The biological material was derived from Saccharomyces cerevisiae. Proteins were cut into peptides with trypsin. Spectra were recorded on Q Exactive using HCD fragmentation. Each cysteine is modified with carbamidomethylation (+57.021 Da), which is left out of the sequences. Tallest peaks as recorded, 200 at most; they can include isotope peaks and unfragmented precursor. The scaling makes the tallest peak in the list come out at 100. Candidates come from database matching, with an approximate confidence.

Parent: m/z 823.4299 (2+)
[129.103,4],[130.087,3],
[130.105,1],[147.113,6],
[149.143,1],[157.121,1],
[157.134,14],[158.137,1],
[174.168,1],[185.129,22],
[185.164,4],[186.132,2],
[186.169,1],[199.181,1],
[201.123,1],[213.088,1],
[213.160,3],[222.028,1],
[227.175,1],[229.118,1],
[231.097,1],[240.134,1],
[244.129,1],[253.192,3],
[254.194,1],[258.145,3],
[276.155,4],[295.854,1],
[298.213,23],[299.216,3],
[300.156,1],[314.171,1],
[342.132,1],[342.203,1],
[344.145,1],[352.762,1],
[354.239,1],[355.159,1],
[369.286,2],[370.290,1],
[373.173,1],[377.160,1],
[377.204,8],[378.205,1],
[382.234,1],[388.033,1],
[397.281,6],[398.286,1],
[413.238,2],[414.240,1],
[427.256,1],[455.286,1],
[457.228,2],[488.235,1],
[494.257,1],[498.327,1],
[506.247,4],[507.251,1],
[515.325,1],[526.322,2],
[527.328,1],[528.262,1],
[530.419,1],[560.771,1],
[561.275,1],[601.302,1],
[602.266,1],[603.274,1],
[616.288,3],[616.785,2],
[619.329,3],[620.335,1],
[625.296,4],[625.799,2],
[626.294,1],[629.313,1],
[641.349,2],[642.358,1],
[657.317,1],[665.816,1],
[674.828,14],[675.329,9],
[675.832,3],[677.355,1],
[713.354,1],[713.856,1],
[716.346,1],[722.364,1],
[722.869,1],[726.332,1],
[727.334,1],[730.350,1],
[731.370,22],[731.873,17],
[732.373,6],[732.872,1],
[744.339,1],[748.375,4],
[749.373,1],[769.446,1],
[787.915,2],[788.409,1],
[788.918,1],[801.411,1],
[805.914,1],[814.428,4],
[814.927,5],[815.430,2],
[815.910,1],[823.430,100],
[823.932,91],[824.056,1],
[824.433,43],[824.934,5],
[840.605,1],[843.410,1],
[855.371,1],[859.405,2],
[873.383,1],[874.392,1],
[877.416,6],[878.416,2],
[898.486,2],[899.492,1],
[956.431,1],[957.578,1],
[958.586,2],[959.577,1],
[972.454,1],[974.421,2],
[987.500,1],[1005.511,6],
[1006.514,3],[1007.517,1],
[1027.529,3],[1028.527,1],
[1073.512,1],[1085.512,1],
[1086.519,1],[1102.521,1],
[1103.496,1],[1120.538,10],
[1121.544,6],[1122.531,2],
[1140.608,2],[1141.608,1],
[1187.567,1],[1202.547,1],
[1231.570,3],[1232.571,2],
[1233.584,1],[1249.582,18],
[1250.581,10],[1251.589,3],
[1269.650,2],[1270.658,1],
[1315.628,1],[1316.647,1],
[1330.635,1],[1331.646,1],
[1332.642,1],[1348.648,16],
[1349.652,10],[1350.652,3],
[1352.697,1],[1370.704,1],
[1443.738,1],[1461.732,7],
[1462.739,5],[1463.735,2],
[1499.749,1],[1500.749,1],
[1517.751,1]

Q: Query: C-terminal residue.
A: It is lysine (K).

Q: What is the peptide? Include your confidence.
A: AIDIIEKDETWNAK, 98%

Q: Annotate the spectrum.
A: y1-H2O = 129.103; y1-NH3 = 130.087; y1-H2O isotope = 130.105; y1 = 147.113; a2 = 157.134; a2 isotope = 158.137; b2 = 185.129; b2 isotope = 186.132; y2-NH3 = 201.123; b3 = 300.156; internal IDI = 342.203; internal EKD = 373.173; b4 = 413.238; b4 isotope = 414.240; internal IDII = 455.286; b5 = 526.322; b5 isotope = 527.328; y9^2 = 560.771; y9^2 isotope = 561.275; y5-H2O = 601.302; y5 = 619.329; y5 isotope = 620.335; y12-H2O^2 = 722.364; y12-H2O^2 isotope = 722.869; y6-H2O = 730.350; y12^2 = 731.370; y12^2 isotope = 731.873; y12^2 2nd isotope = 732.373; y12^2 3rd isotope = 732.872; y6 = 748.375; y6 isotope = 749.373; y13^2 = 787.915; parent-H2O^2 = 814.428; parent-H2O^2 isotope = 814.927; parent-H2O^2 2nd isotope = 815.430; parent^2 = 823.430; parent^2 isotope = 823.932; parent^2 2nd isotope = 824.433; parent^2 3rd isotope = 824.934; b8 = 898.486; b8 isotope = 899.492; b9 = 1027.529; b9 isotope = 1028.527; y9-H2O = 1102.521; y9-NH3 = 1103.496; y9 = 1120.538; y9 isotope = 1121.544; y12-H2O = 1443.738; y12 = 1461.732; y12 isotope = 1462.739; y12 2nd isotope = 1463.735; b13 = 1499.749; b13 isotope = 1500.749

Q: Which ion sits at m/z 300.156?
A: For m/z 300.156, the assignment is b3: the first 3 residues (AID), charge 1+.

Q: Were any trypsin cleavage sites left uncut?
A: The number of missed sites is 1: after K7.